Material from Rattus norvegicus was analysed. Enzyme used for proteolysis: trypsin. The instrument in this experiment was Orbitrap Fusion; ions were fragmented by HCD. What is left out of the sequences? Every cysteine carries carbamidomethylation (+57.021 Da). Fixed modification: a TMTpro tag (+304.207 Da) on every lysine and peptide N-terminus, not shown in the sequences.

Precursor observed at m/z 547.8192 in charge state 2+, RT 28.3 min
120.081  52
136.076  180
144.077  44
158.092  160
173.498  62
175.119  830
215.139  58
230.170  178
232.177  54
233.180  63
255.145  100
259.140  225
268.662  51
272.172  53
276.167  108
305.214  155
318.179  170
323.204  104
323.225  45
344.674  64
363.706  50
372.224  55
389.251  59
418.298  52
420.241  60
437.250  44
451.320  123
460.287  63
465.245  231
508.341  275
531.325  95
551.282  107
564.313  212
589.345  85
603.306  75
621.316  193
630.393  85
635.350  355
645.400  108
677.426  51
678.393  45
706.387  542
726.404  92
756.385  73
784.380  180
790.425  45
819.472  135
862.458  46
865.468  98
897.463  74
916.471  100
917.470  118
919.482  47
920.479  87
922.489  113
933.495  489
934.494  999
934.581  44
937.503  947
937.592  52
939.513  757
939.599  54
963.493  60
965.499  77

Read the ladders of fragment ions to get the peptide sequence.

Converting the precursor at m/z 547.8192 (2+) to neutral mass gives 1093.624 Da.

From a start of water plus a proton (19.018), the y ions read from the C-terminal end:
y1 175.119: +156.101 = R
y2 276.167: +101.048 = T
y3 389.251: +113.084 = L/I
y4 460.287: +71.036 = A
y5 531.325: +71.038 = A
y6 630.393: +99.068 = V
Gap from the last y ion to MH+: 464.24 = C(+57.02) with the terminal +304.21

In the b series, reading runs from the N-terminus and begins at a proton (1.007):
b1 465.245: +464.238 = C(+57.02) with the terminal +304.21
b2 564.313: +99.068 = V
b3 635.350: +71.037 = A
b4 706.387: +71.037 = A
b5 819.472: +113.085 = L/I
Remainder from the last b ion to MH+ minus water: 257.15 = a gap that may be R + T (this step gives no order)

Spectrum assigned to CVAALTR (calc. 1093.624 Da). The ladders do not distinguish L from I.

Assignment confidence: 0.99
Peak annotations: 175.119 y1, 706.387 b4, 635.350 b3, 465.245 b1, 259.140 y2-NH3, 564.313 b2, 158.092 y1-NH3, 305.214 whole tag, 819.472 b5, 276.167 y2, 531.325 y5, 630.393 y6, 460.287 y4, 389.251 y3, 372.224 y3-NH3, 678.393 a4, 437.250 a1